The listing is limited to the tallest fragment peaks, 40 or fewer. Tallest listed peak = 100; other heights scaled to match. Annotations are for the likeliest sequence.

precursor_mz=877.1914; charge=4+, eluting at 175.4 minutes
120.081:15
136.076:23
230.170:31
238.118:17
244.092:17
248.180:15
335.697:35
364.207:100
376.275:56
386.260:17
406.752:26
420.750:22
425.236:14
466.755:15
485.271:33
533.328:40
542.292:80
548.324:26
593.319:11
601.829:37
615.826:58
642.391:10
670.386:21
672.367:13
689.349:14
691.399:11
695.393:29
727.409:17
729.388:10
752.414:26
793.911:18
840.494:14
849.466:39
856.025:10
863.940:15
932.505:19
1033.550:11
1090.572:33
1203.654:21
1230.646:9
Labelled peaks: 376.275 -> y(1), 548.324 -> y(3), 695.393 -> y(4), 752.414 -> y(5), 849.466 -> y(6), 425.236 -> y(6)²⁺, 386.260 -> b(2), 533.328 -> b(3), 670.386 -> b(4), 335.697 -> b(4)²⁺, 727.409 -> b(5), 364.207 -> b(5)²⁺, 840.494 -> b(6), 420.750 -> b(6)²⁺, 485.271 -> b(7)²⁺, 542.292 -> b(8)²⁺, 1230.646 -> b(9), 615.826 -> b(9)²⁺, 672.367 -> b(10)²⁺, 729.388 -> b(11)²⁺, 793.911 -> b(12)²⁺, 932.505 -> y(7)-H2O, 466.755 -> y(7)-H2O²⁺, 1033.550 -> y(8)-CH4SO, 1090.572 -> y(9)-CH4SO, 1203.654 -> y(10)-CH4SO, 863.940 -> b(14)-H2O²⁺, 642.391 -> a(4), 244.092 -> internal EN, 120.081 -> imm. F, 136.076 -> imm. Y, 230.170 -> tag ion
Best candidate: (tmt)-GVFHGIENFINEASYMSILGM(ox)TPGFGDK(tmt) (low); or (tmt)-GVFHGIENFINEASYM(ox)SILGMTPGFGDK(tmt) (low)
Organism: Homo sapiens
Measured neutral mass: 3504.736 Da

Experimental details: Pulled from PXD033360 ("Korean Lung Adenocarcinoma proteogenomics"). Source species: Homo sapiens. The sample: material: lung tissue; clinical group: never-smoker lung adenocarcinoma without EGFR or ALK alteration; extract: tryptic peptides, high-pH reversed-phase fraction, global proteome; fraction: 23. Digestion: trypsin. Acquisition details: instrument Q Exactive, fragmentation HCD.